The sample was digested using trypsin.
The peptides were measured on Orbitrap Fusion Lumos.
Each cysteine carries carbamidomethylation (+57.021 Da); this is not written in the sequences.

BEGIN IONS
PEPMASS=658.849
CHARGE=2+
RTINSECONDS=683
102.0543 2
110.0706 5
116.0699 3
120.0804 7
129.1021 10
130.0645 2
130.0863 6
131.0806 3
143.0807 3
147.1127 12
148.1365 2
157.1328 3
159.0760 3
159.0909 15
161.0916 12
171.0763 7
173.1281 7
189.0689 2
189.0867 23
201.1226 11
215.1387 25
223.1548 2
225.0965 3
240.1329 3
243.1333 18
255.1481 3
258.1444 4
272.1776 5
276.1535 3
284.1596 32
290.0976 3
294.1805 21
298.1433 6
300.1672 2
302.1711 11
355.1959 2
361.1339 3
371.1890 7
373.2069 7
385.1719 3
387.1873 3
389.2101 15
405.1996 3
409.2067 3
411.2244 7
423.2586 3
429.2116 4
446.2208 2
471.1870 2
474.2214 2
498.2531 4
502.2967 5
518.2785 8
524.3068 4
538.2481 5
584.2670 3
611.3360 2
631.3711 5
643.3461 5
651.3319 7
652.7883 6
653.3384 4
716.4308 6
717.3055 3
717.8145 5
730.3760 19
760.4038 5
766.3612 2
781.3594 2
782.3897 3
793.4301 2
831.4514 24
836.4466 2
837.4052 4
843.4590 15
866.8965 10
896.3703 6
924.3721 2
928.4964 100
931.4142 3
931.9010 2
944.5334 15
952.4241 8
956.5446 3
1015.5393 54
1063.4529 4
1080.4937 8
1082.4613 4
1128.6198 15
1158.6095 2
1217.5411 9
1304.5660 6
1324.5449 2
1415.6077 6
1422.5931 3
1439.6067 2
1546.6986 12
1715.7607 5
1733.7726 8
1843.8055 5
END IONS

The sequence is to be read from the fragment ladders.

For precursor m/z 658.849 and charge 2+: neutral mass 1315.683 Da.

y ladder as read from the C-terminus, with water plus a proton (19.018) as the base:
y1 147.1127: +128.0949 = K
y2 276.1535: +129.0408 = E
y3 405.1996: +129.0461 = E
y4 518.2785: +113.0789 = L/I
y5 631.3711: +113.0926 = L/I
y6 760.4038: +129.0327 = E
y7 831.4514: +71.0476 = A
y8 928.4964: +97.0450 = P
y9 1015.5393: +87.0429 = S
y10 1128.6198: +113.0805 = L/I
MH+ exceeds the last y ion by 188.07, corresponding to perhaps G + M, or S + T (order unknown)

Here is the b series, read from the N-terminus and starting from a proton (1.007):
b2 189.0867: +188.0794 = perhaps G + M, or S + T (order unknown)
b3 302.1711: +113.0844 = L/I
b4 389.2101: +87.0390 = S

Reading, N- to C-terminus: <188.0794>LSPAELLEEK (unresolved stretches are given as masses). Read L as L or I.

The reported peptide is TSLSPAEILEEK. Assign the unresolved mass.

The gap of 188.0794 is TS, calculated 188.080.
Calculated mass 1315.687 Da; observed 1315.683 Da.

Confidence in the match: 99%
Explained peaks:
m/z 928.50: y8
m/z 1015.54: y9
m/z 284.16: b3-H2O
m/z 215.14: internal EI-CO
m/z 831.45: y7
m/z 189.09: b2
m/z 243.13: internal EI
m/z 389.21: b4
m/z 1128.62: y10
m/z 161.09: a2
m/z 147.11: y1
m/z 201.12: internal SL
m/z 302.17: b3
m/z 129.10: y1-H2O
m/z 518.28: y4
m/z 173.13: internal SL-CO
m/z 171.08: b2-H2O
m/z 411.22: internal PAEI
m/z 371.19: b4-H2O
m/z 130.09: y1-NH3
m/z 631.37: y5
m/z 760.40: y6
m/z 258.14: y2-H2O
m/z 524.31: internal PAEIL
m/z 387.19: y3-H2O
m/z 276.15: y2
m/z 405.20: y3
m/z 385.17: internal SPAE
m/z 102.05: imm E